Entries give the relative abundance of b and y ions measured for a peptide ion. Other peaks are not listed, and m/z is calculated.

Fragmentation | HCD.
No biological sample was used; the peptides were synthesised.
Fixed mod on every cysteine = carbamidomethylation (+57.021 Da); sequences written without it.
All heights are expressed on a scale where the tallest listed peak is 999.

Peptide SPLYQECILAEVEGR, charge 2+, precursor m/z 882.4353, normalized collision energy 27
175.119/40 = y1+;
185.092/310 = b2+;
232.140/260 = y2+;
298.176/729 = b3+;
361.183/250 = y3+;
460.251/310 = y4+;
461.239/400 = b4+;
589.298/629 = b5+;
652.319/50 = y11++;
660.331/619 = y6+;
718.341/240 = b6+;
733.851/130 = y12++;
773.415/639 = y7+;
790.393/70 = y13++;
838.919/290 = y14++;
878.371/110 = b7+;
886.499/280 = y8+;
991.455/180 = b8+;
1046.530/669 = y9+;
1104.539/130 = b9+;
1175.577/969 = b10+;
1303.631/999 = y11+;
1304.619/470 = b11+;
1403.688/40 = b12+;
1466.694/619 = y12+;
1532.730/20 = b13+;
1579.778/150 = y13+

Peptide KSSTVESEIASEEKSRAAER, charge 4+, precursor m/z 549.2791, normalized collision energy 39
175.119/240 = y1+;
216.134/20 = b2+;
303.166/10 = b3+;
304.162/10 = y2+;
345.188/30 = y6++;
375.199/30 = y3+;
388.199/40 = y10+++;
404.214/50 = b4+;
409.236/100 = y7++;
411.878/20 = y11+++;
446.236/60 = y4+;
473.757/170 = y8++;
503.282/100 = b5+;
538.278/110 = y9++;
581.794/549 = y10++;
617.313/999 = y11++;
632.325/90 = b6+;
673.855/300 = y12++;
719.357/70 = b7+;
738.376/70 = y13++;
781.892/120 = y14++;
846.413/50 = y15++;
848.400/170 = b8+;
895.948/10 = y16++;
961.484/20 = b9+

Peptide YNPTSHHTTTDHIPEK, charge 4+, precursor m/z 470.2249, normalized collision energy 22
278.114/180 = b2+;
373.208/50 = y3+;
464.869/10 = b12+++;
501.911/20 = y13+++;
534.262/999 = y14+++;
572.276/60 = y15+++;
696.800/20 = b12++;
701.839/20 = y12++;
752.363/10 = y13++

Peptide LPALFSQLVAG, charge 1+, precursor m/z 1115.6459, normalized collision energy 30
211.144/110 = b2+;
282.181/769 = b3+;
395.265/310 = b4+;
542.334/250 = b5+;
629.366/210 = b6+;
757.424/999 = b7+;
870.508/549 = b8+;
969.577/220 = b9+;
1040.614/100 = b10+

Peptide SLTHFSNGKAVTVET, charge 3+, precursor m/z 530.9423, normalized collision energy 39
120.066/999 = y1+;
201.123/330 = b2+;
249.108/30 = y2+;
302.171/30 = b3+;
422.701/30 = b8++;
439.230/180 = b4+;
486.749/20 = b9++;
522.267/90 = b10++;
571.801/40 = b11++;
586.298/180 = b5+;
622.325/20 = b12++;
673.330/70 = b6+;
787.373/60 = b7+;
844.395/180 = b8+;
972.490/60 = b9+;
1043.527/30 = b10+;
1142.595/20 = b11+;
1243.643/20 = b12+

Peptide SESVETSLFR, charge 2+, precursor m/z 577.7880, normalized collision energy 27
175.119/60 = y1+;
217.082/709 = b2+;
304.114/270 = b3+;
322.187/90 = y2+;
376.701/10 = y6++;
403.182/50 = b4+;
426.235/10 = y7++;
435.271/60 = y3+;
469.751/40 = y8++;
522.303/200 = y4+;
532.225/30 = b5+;
623.351/509 = y5+;
633.273/10 = b6+;
752.394/999 = y6+;
851.462/300 = y7+;
938.494/999 = y8+

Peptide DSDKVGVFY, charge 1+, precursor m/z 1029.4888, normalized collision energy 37
182.081/51 = y1+;
203.066/339 = b2+;
318.093/237 = b3+;
329.150/271 = y2+;
446.188/322 = b4+;
545.257/999 = b5+;
602.278/796 = b6+;
701.346/85 = b7+;
712.403/34 = y6+

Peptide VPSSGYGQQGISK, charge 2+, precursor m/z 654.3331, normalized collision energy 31
147.113/40 = y1+;
197.128/110 = b2+;
234.145/150 = y2+;
284.160/30 = b3+;
347.229/10 = y3+;
371.193/20 = b4+;
404.250/60 = y4+;
428.214/10 = b5+;
440.730/10 = y8++;
512.757/10 = y10++;
532.309/40 = y5+;
556.273/10 = y11++;
591.277/10 = b6+;
604.799/999 = y12++;
660.367/20 = y6+;
717.389/150 = y7+;
776.357/10 = b8+;
880.452/80 = y8+;
904.416/10 = b9+;
937.474/130 = y9+;
961.437/20 = b10+;
1024.506/180 = y10+;
1074.521/20 = b11+;
1111.538/310 = y11+;
1208.591/70 = y12+

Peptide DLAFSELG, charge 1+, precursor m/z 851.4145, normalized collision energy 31
189.123/110 = y2+;
229.118/519 = b2+;
300.155/999 = b3+;
447.224/120 = b4+;
534.256/90 = b5+;
663.298/100 = b6+

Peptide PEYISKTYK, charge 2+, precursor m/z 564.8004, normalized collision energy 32
147.113/270 = y1+;
227.103/909 = b2+;
310.176/150 = y2+;
390.166/420 = b3+;
411.224/250 = y3+;
626.351/480 = y5+;
739.435/330 = y6+;
902.498/999 = y7+;
1031.541/659 = y8+